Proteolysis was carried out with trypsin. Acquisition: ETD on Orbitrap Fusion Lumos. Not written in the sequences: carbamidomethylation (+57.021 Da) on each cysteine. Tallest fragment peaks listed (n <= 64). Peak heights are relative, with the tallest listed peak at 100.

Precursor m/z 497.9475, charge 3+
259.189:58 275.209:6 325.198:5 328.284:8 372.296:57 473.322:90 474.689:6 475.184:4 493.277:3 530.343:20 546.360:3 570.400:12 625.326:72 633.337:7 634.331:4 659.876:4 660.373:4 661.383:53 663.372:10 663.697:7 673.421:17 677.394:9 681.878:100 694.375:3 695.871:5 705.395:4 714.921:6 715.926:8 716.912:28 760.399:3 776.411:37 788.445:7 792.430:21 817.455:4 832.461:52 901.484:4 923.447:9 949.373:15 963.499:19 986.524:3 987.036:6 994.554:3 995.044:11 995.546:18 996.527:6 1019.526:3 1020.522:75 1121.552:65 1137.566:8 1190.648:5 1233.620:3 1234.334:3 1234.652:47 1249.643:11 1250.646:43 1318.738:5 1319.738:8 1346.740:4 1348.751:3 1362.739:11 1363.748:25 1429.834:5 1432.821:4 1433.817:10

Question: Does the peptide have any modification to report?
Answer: Yes, this peptide has oxidation on M6.

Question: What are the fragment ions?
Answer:
  681.878 c12(2+)
  473.322 z4
  1020.522 c9
  625.326 z11(2+)
  259.189 z2
  372.296 c3
  661.383 z6
  832.461 c7
  1234.652 c11
  1250.646 z11+H
  776.411 z7
  792.430 y7
  530.343 z5
  963.499 c8
  570.400 c5
  1362.739 c12
  1249.643 z11
  923.447 z8
  1137.566 y10
  275.209 y2
  546.360 y5

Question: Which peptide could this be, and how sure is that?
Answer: IIKTPM[Oxidation]DMGTIKK
Posterior probability: 99%

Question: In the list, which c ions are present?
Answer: c3, c5, c7, c8, c9, c11 and c12.